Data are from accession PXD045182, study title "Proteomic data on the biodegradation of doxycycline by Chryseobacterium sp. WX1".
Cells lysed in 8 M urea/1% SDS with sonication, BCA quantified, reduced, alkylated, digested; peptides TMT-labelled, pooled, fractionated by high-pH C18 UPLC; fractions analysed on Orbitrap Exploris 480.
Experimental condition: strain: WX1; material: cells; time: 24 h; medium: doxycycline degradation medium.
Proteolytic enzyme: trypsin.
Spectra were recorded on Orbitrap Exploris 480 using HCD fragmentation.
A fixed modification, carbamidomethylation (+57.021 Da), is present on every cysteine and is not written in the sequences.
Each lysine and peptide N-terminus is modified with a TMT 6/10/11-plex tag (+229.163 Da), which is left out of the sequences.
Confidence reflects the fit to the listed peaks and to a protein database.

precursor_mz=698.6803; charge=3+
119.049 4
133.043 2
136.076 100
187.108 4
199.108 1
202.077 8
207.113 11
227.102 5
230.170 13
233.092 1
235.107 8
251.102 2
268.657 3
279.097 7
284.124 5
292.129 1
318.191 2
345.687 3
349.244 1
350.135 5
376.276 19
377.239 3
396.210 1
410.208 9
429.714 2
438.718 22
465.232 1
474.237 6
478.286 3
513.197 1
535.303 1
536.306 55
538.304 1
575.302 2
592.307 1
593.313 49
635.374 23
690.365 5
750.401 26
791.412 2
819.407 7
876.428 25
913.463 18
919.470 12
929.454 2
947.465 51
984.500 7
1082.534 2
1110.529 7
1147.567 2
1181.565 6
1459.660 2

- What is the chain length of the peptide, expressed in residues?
  It has 14 residues.

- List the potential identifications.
    FTDPEGAYAYDVCK (confidence 0.99)

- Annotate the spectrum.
  133.043 is immonium C(cam), 136.076 is immonium Y, 199.108 is internal-PE-28, 207.113 is internal-AY-28, 227.102 is internal-PE, 230.170 is intact tag, 235.107 is internal-AY, 251.102 is internal-YD-28, 268.657 is y2^2+, 279.097 is internal-YD, 284.124 is internal-PEG, 292.129 is internal-GAY, 318.191 is y3^2+, 349.244 is a1, 350.135 is internal-AYD, 376.276 is y1, 377.239 is b1, 478.286 is b2, 513.197 is internal-YAYD, 536.306 is y2, 575.302 is b3-18, 593.313 is b3, 635.374 is y3, 690.365 is b4, 750.401 is y4, 791.412 is a5, 819.407 is b5, 876.428 is b6, 913.463 is y5, 919.470 is a7, 929.454 is b7-18, 947.465 is b7, 984.500 is y6, 1082.534 is a8, 1110.529 is b8, 1147.567 is y7, 1181.565 is b9, 1459.660 is b11

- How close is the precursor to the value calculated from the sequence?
  The computed m/z is 698.6800; the error is therefore +0.4 ppm.

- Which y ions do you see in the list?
  y1, y2, y3, y4, y5, y6 and y7.

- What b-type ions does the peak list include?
  b1, b2, b3, b4, b5, b6, b7, b8, b9 and b11.